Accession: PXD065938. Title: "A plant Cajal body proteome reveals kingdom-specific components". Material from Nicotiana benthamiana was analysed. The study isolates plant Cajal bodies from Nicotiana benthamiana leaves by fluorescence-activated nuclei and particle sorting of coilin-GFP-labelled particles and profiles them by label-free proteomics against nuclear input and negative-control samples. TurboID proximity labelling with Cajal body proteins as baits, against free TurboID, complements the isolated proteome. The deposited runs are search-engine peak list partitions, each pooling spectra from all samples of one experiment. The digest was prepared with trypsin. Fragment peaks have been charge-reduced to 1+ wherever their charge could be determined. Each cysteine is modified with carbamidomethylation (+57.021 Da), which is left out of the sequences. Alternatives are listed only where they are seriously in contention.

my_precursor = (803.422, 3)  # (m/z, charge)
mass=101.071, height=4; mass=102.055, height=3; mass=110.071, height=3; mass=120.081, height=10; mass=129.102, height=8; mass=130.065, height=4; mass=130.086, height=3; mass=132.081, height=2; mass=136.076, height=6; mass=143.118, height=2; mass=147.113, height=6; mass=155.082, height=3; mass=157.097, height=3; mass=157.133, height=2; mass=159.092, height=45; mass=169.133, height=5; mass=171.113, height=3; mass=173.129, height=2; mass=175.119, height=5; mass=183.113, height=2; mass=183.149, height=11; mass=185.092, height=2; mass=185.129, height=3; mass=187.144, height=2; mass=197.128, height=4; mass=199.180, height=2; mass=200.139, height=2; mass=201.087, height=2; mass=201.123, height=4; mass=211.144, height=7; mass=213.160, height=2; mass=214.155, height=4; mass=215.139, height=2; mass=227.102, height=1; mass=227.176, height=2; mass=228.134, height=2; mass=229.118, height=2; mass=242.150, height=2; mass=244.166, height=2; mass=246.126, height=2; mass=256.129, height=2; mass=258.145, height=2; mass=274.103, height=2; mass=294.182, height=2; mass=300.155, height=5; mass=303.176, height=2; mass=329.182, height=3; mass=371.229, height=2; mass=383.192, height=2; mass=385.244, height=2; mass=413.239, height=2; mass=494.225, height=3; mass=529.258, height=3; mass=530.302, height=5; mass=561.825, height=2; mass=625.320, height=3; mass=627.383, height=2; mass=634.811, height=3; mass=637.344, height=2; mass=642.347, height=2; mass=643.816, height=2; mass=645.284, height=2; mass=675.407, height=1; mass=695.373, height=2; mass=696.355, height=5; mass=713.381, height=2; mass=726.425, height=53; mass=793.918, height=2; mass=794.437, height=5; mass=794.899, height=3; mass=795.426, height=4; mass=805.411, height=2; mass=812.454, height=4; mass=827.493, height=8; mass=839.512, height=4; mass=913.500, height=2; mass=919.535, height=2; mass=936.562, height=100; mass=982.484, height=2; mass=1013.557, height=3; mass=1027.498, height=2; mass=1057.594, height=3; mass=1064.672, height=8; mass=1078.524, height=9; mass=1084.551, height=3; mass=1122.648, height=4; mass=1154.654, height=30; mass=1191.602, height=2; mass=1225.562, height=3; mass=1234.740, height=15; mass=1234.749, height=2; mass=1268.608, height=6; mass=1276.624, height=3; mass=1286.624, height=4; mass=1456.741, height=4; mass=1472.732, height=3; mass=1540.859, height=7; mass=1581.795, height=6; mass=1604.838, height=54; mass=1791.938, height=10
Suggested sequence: QLGTEIAVTGDNSWPLPVNIQR (0.99)
Modified residues: none
Chemical formula: C106H170N30O34
Theoretical neutral mass: 2407.2496 Da
Bonds covered: 13 of 21
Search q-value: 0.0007
Ion assignments: 175.12: y1, 303.18: y2, 530.30: y4, 726.43: y6, 839.51: y7, 936.56: y8, 1122.65: y9, 561.83: y9++, 242.15: b2, 529.26: b5, 642.35: b6, 713.38: b7, 812.45: b8, 913.50: b9, 1286.62: b13, 919.54: y8-NH3, 383.19: b4-NH3, 625.32: b6-NH3, 695.37: b7-H2O, 696.36: b7-NH3, 794.44: b8-H2O, 795.43: b8-NH3, 1268.61: b13-H2O, 101.07: a1, 214.16: a2, 143.12: int. LG-CO, 157.13: int. IA-CO, 169.13: int. PV-CO, 171.11: int. LG, 173.13: int. VT-CO, 183.11: int. VT-H2O, 183.15: int. PL-CO, 185.13: int. IA, 197.13: int. PV, 200.14: int. NI-CO, 201.12: int. VT, 211.14: int. PL, 228.13: int. NI, 258.15: int. VTG, 274.10: int. TGD, 329.18: int. AVTG, 385.24: int. IAVT, 413.24: int. EIAV, 102.06: Imm-E, 159.09: Imm-W